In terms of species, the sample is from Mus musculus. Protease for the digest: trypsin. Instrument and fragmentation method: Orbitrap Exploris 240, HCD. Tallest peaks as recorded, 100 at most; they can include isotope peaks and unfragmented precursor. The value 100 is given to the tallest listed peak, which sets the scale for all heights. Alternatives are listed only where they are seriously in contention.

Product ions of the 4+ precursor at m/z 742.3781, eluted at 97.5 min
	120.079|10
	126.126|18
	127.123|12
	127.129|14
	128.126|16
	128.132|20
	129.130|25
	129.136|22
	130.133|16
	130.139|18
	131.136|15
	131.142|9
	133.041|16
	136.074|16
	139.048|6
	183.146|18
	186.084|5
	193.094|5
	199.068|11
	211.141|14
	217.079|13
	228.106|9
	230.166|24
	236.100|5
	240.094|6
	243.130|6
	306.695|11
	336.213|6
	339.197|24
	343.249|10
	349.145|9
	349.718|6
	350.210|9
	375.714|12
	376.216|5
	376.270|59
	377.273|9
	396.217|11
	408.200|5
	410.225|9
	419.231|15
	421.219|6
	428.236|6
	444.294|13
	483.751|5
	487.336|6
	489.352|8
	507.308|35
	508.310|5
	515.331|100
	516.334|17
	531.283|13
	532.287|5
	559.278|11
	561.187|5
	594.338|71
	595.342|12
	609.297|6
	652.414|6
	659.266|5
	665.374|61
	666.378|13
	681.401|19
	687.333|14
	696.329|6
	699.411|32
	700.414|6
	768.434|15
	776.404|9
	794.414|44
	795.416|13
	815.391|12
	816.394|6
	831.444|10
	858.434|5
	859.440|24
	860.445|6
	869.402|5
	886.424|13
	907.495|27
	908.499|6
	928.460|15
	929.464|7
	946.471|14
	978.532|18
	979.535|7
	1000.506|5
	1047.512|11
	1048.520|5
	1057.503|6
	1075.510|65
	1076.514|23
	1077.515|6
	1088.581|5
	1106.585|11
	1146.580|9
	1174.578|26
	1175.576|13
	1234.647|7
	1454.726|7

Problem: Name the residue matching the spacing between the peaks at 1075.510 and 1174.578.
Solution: They sit 99.068 apart, and that matches valine (V) (residue mass 99.068).

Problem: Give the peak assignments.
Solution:
126.126	tag reporter
127.123	tag reporter
127.129	tag reporter
128.126	tag reporter
128.132	tag reporter
129.130	tag reporter
129.136	tag reporter
130.133	tag reporter
130.139	tag reporter
131.136	tag reporter
131.142	tag reporter
133.041	imm. C(cam)
136.074	imm. Y
183.146	PL-CO internal
186.084	QG internal
199.068	SE-H2O internal
211.141	PL internal
217.079	SE internal
230.166	tag ion
243.130	LE internal
339.197	PLQ internal
343.249	b1
349.145	QGY internal
376.270	y1
377.273	y1 iso1
396.217	PLQG internal
444.294	b2
487.336	a3
507.308	y2
508.310	y2 iso1
515.331	b3
516.334	b3 iso1
559.278	PLQGY internal
561.187	PSC[+57.0215]SE internal
594.338	y3
595.342	y3 iso1
665.374	y4
666.378	y4 iso1
681.401	b5-H2O
687.333	PLQGYQ internal
699.411	b5
700.414	b5 iso1
776.404	y5-H2O
794.414	y5
795.416	y5 iso1
831.444	a6
859.440	b6
860.445	b6 iso1
907.495	y6
908.499	y6 iso1
928.460	b7-H2O
929.464	b7-H2O iso1
946.471	b7
978.532	y7
979.535	y7 iso1
1047.512	a8
1048.520	a8 iso1
1057.503	b8-H2O
1075.510	b8
1076.514	b8 iso1
1077.515	b8 iso2
1088.581	y8-H2O
1106.585	y8
1146.580	a9
1174.578	b9
1175.576	b9 iso1
1234.647	y9
1454.726	y11

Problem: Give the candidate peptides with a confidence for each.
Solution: [+229.1629]-LTAPSC[+57.0215]SEVPLQGYQQALEASMK[+229.1629] [99%]